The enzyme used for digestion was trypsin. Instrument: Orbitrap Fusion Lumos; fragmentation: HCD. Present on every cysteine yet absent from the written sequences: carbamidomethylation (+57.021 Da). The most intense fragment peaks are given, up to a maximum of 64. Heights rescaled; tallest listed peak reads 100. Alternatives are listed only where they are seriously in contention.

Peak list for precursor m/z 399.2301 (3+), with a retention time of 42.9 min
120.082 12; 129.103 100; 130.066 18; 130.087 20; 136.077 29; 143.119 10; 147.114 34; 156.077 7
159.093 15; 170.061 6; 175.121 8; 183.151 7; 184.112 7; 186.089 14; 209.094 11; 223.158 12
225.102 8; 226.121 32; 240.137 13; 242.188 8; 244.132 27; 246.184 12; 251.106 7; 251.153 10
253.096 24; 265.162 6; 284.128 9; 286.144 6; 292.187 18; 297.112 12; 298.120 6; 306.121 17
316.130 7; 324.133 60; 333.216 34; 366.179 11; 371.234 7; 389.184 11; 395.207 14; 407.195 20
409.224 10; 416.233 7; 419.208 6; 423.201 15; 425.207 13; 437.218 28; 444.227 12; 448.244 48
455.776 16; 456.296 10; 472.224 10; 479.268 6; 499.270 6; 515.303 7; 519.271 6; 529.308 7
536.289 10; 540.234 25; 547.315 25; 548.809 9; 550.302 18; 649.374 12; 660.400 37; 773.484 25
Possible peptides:
1) VADHILVDSVK [confident, 99%]
Modifications: none
Monoisotopic mass: 1194.6608 Da
Precursor mass error: +6.4 ppm
Matched intensity: 51%
Bonds covered: 9 of 10
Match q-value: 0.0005
Precursor neutral mass: 1194.668 Da
Order not fixed by the main ion series: A2-D3
Ion assignments:
129.103: y1-H2O
130.087: y1-NH3
143.119: a2
147.114: y1
246.184: y2
286.144: b3
324.133: internal-ADH
333.216: y3
366.179: internal-DHI
395.207: a4
423.201: b4
437.218: internal-ADHI
448.244: y4
455.776: y8(2+)
479.268: internal-DHIL
529.308: y5-H2O
536.289: b5
547.315: y5
548.809: y10(2+)
649.374: b6
660.400: y6
773.484: y7